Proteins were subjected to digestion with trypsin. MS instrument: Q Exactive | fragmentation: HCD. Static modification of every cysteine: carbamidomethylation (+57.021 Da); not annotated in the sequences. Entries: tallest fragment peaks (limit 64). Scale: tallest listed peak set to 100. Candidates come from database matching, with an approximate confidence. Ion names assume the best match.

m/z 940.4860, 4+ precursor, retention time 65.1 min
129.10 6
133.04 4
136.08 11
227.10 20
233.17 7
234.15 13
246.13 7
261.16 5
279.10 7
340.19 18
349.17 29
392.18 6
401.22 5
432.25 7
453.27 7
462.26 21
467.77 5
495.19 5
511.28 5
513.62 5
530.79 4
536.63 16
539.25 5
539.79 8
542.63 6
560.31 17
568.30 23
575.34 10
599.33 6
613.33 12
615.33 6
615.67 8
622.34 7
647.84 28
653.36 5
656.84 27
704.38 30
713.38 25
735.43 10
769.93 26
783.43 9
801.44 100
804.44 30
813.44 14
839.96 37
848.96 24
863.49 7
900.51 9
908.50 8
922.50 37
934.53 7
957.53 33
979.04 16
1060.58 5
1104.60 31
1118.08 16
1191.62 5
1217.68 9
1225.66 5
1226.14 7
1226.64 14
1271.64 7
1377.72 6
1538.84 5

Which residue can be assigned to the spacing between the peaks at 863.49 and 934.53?
Spacing 71.04 -> alanine (A), residue mass 71.04.

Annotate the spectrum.
129.10: y1-H2O, 133.04: immonium C(cam), 136.08: immonium Y, 227.10: int(PE), 233.17: int(FI-CO), 234.15: y2, 261.16: int(FI), 279.10: int(YD), 340.19: int(PEI), 349.17: y3, 392.18: int(IYD), 401.22: y7++, 432.25: b7++, 453.27: int(PEIL), 462.26: y4, 467.77: b8++, 511.28: b9++, 513.62: b14+++, 530.79: b10-H2O++, 539.25: int(FIYD), 539.79: b10++, 542.63: b15+++, 568.30: int(PEILN(deam)), 575.34: y5, 613.33: b11++, 615.33: b17+++, 615.67: b17+++ isotope, 622.34: b5, 647.84: b12-H2O++, 656.84: b12++, 704.38: y6, 713.38: b13++, 735.43: b6, 769.93: b14++, 783.43: y7-H2O, 801.44: y7, 804.44: b15-H2O++, 813.44: b15++, 839.96: b16-H2O++, 848.96: b16++, 863.49: b7, 900.51: y8, 922.50: b17++, 934.53: b8, 957.53: y9, 979.04: b18++, 1060.58: b19++, 1104.60: y10, 1118.08: b20++, 1191.62: b21++, 1217.68: y11, 1225.66: b11, 1271.64: b22++, 1377.72: y12, 1538.84: b14

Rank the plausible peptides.
RQLSHLQASGFSLLSAFIYDFCIFGVPEILN(deam)SK
Confidence in the match: 99%

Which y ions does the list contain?
y2, y3, y4, y5, y6, y7, y8, y9, y10, y11 and y12.

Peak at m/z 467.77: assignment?
The signal at m/z 467.77 corresponds to b8++, namely the first 8 residues (RQLSHLQA), charge 2+.

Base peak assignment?
m/z 801.44 is labelled y7, which refers to the last 7 residues (PEILNSK), charge 1+.

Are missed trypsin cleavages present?
Cleavage did not occur after R1; the total is 1.